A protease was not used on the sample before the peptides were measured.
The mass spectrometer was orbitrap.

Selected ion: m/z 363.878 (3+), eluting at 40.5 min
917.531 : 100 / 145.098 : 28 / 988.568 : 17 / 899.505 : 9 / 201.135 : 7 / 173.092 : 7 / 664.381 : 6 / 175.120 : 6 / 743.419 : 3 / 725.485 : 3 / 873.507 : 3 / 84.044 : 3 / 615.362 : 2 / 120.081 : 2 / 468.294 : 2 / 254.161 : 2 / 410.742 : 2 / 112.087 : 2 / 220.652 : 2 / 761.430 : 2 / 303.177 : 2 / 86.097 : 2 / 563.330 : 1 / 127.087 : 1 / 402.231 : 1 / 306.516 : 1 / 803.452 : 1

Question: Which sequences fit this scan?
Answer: TAPRTIFQR
Probability correct: 99%

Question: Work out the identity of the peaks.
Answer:
imm. Q-NH3 84.044
imm. L/I 86.097
imm. R-NH3 112.087
imm. F 120.081
a2 145.098
b2 173.092
y1 175.120
internal PR 254.161
y2 303.177
y7^3 306.516
y6-NH3^2 402.231
y6^2 410.742
internal PRTI 468.294
y4 563.330
internal PRTIF 615.362
y5 664.381
internal PRTIFQ 743.419
y6-NH3 803.452
y7 917.531
y8 988.568